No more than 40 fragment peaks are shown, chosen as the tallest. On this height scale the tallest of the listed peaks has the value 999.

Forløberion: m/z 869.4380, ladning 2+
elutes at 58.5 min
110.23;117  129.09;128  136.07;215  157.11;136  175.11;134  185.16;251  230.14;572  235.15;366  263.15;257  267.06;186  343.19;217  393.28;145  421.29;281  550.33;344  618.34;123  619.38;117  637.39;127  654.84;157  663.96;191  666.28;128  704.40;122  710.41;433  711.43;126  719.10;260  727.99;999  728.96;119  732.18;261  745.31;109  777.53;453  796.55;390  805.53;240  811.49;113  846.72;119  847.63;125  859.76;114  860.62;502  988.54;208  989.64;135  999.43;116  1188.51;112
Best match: ALVHESIYDRFMEK (almost certain)
Mods: none | Theoretical neutral mass: 1736.8556 Da | Mass error: +3.4 ppm | Matched intensity: 58% | Bonds covered: 8 of 13 | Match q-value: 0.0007 | Neutral mass: 1736.861 Da | Stretches of unproven order: A1-L2, Y8-D9, R10-E13
Matched peaks: 710.41 is y5, 988.54 is y7, 1188.51 is y9, 727.99 is y11^2, 777.53 is y12^2, 185.16 is b2, 421.29 is b4, 550.33 is b5, 637.39 is b6, 796.55 is b13^2, 129.09 is y1-H2O, 719.10 is y11-H2O^2, 157.11 is a2, 393.28 is a4, 860.62 is precursor-H2O^2, 110.23 is H immonium, 136.07 is Y immonium, 711.43 is y5 isotope, 989.64 is y7 isotope

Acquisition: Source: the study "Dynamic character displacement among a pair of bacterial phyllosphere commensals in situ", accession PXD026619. Organisms in this study: Rhizobium sp. Leaf68 and Sphingomonas sp. Leaf257. The proteins were cleaved with trypsin. The peptide ions were fragmented by HCD; the mass spectrometer was Orbitrap Fusion. Expect fragment mass errors of up to 0.5 m/z.